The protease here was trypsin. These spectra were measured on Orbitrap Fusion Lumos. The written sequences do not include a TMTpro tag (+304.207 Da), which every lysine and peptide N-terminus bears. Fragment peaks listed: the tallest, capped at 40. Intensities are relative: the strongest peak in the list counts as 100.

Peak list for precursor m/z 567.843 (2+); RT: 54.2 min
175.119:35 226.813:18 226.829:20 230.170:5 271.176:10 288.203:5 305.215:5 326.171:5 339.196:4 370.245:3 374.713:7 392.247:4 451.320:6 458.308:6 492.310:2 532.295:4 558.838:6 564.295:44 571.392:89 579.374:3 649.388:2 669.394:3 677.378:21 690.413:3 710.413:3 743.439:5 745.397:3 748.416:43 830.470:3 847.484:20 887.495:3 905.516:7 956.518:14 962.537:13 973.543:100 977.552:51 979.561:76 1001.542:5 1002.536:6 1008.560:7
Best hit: SGDIAVLR (prob. 0.99)
Mods: only the fixed ones
Elemental formula: C43[13C]7H88N12[15N]2O15
Monoisotopic mass: 1133.6729 Da
Bond coverage: 6 of 7
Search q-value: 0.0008
Precursor neutral mass: 1133.671 Da
Residues the ladder does not order: G2-D3
Peaks accounted for:
175.119 35 y1
226.813 18 ?
226.829 20 ?
230.170 5 ?
271.176 10 y2-NH3
288.203 5 y2
305.215 5 whole tag
326.171 5 ?
339.196 4 ?
370.245 3 y3-NH3
374.713 7 ?
392.247 4 b1
451.320 6 ?
458.308 6 y4
492.310 2 ?
532.295 4 ?
558.838 6 precursor-H2O++
564.295 44 b3
571.392 89 y5
579.374 3 ?
649.388 2 ?
669.394 3 y6-NH3
677.378 21 b4
690.413 3 ?
710.413 3 ?
743.439 5 y7
745.397 3 ?
748.416 43 b5
830.470 3 ?
847.484 20 b6
887.495 3 ?
905.516 7 ?
956.518 14 ?
962.537 13 ?
973.543 100 ?
977.552 51 ?
979.561 76 ?
1001.542 5 ?
1002.536 6 ?
1008.560 7 ?